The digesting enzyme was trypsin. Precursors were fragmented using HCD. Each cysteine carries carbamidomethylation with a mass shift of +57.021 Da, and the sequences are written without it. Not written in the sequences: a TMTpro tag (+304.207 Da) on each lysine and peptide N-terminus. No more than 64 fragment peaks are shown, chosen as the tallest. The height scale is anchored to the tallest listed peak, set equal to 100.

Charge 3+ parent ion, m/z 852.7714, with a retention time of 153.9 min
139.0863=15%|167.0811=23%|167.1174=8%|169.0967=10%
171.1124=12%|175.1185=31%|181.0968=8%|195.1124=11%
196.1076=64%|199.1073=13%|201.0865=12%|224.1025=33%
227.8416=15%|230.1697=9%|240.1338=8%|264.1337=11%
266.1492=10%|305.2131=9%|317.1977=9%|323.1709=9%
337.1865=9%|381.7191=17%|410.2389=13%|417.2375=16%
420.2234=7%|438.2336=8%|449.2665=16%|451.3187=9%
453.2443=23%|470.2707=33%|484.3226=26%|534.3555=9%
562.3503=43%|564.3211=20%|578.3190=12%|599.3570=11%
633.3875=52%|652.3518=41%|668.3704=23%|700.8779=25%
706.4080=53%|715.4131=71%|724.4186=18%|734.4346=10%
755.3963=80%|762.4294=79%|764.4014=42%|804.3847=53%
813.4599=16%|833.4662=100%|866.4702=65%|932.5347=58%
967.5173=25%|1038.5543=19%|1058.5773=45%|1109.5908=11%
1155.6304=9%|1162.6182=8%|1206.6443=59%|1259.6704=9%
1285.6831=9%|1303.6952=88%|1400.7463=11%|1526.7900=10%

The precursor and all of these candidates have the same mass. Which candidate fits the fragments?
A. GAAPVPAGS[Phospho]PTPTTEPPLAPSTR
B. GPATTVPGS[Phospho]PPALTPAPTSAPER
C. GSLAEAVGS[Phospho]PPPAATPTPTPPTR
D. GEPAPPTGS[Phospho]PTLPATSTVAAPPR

Choice C (GSLAEAVGS[Phospho]PPPAATPTPTPPTR). Matched b and y ions stand at 3 for A, 1 for B, 18 for C and 1 for D.

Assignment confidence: very high, 99%
Marked peaks:
internal-PP-CO: 167.1174
internal-PA: 169.0967
internal-AV: 171.1124
y1: 175.1185
internal-TP-H2O: 181.0968
internal-PP: 195.1124
internal-TP: 199.1073
internal-AE: 201.0865
internal-PAA: 240.1338
internal-PPA: 266.1492
intact tag: 305.2131
internal-PPAA: 337.1865
internal-PPAAT: 438.2336
b2: 449.2665
y4-NH3: 453.2443
y4: 470.2707
a3: 534.3555
b3: 562.3503
b4: 633.3875
y13^2: 652.3518
y6: 668.3704
y14^2: 700.8779
a5: 734.4346
b5: 762.4294
b6: 833.4662
y8: 866.4702
b7: 932.5347
y9: 967.5173
y10: 1038.5543
b9-H3PO4: 1058.5773
y11: 1109.5908
b10-H3PO4: 1155.6304
y12: 1206.6443
y13-H2O: 1285.6831
y13: 1303.6952
y14: 1400.7463
y16-H3PO4: 1526.7900